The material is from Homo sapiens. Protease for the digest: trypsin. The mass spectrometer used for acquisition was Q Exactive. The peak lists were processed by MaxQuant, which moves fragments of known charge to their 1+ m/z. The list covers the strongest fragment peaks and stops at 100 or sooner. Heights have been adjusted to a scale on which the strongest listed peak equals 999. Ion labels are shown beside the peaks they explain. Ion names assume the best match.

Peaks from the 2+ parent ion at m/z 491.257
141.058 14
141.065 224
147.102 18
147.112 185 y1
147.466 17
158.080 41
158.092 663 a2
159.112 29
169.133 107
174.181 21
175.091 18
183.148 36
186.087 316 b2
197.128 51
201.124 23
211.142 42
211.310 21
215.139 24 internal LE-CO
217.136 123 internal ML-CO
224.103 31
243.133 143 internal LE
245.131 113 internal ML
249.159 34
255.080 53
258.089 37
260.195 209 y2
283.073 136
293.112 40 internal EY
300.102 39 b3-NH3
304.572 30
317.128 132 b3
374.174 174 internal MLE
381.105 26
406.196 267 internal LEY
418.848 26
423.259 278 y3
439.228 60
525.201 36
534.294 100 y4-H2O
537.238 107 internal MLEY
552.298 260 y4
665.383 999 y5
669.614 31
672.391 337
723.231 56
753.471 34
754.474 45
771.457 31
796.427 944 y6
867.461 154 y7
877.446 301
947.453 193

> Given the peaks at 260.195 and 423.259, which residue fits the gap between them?
The peaks are 163.064 apart, matching tyrosine (Y) with residue mass 163.063.

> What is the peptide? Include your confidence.
NAMLEYLK
Match confidence: 99%

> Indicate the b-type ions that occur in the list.
b2 and b3.

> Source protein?
Ezrin (EZR, P15311), residues 186 to 193.

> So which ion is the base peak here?
That's y5 at m/z 665.383, in other words the last 5 residues (LEYLK), charge 1+.